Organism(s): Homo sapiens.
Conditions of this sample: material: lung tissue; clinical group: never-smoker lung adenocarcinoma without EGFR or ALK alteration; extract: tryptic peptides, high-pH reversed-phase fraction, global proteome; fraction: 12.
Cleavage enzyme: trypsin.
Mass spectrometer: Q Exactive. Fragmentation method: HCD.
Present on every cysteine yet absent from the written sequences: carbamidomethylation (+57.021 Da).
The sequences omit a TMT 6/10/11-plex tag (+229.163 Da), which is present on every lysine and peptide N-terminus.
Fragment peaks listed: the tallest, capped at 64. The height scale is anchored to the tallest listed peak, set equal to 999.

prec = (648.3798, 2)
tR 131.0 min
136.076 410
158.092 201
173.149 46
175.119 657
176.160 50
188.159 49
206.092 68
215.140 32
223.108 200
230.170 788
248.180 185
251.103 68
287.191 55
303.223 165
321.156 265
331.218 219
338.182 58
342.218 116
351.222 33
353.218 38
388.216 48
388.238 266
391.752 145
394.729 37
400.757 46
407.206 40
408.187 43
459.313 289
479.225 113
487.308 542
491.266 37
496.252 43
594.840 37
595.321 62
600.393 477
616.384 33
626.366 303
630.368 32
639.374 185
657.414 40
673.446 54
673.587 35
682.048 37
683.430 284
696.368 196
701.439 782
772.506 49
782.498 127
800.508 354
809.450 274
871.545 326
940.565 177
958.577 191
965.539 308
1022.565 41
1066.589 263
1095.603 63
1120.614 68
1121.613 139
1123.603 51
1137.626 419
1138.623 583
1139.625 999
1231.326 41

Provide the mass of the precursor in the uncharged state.
1294.745 Da, from (m/z − 1.00728) × 2.

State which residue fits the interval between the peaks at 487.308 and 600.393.
The separation is 113.085, consistent with leucine or isoleucine (L/I) at residue mass 113.084.

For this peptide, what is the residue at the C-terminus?
Arginine, symbol R.

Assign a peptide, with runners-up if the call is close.
TGVLTVASYR
P(correct): 99%

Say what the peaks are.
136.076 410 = imm Y
158.092 201 = y1-NH3
173.149 46 = n/a
175.119 657 = y1
176.160 50 = n/a
188.159 49 = n/a
206.092 68 = n/a
215.140 32 = int LT
223.108 200 = int SY-CO
230.170 788 = intact tag
248.180 185 = n/a
251.103 68 = int SY
287.191 55 = n/a
303.223 165 = a1
321.156 265 = y2-NH3
331.218 219 = b1
338.182 58 = y2
342.218 116 = n/a
351.222 33 = n/a
353.218 38 = n/a
388.216 48 = n/a
388.238 266 = b2
391.752 145 = n/a
394.729 37 = n/a
400.757 46 = n/a
407.206 40 = y3-H2O
408.187 43 = y3-NH3
459.313 289 = a3
479.225 113 = y4-NH3
487.308 542 = b3
491.266 37 = n/a
496.252 43 = y4
594.840 37 = n/a
595.321 62 = y5
600.393 477 = b4
616.384 33 = n/a
626.366 303 = n/a
630.368 32 = n/a
639.374 185 = p-H2O++
657.414 40 = n/a
673.446 54 = a5
673.587 35 = n/a
682.048 37 = n/a
683.430 284 = b5-H2O
696.368 196 = y6
701.439 782 = b5
772.506 49 = n/a
782.498 127 = b6-H2O
800.508 354 = b6
809.450 274 = y7
871.545 326 = b7
940.565 177 = b8-H2O
958.577 191 = b8
965.539 308 = y9
1022.565 41 = n/a
1066.589 263 = n/a
1095.603 63 = n/a
1120.614 68 = n/a
1121.613 139 = n/a
1123.603 51 = n/a
1137.626 419 = n/a
1138.623 583 = n/a
1139.625 999 = n/a
1231.326 41 = n/a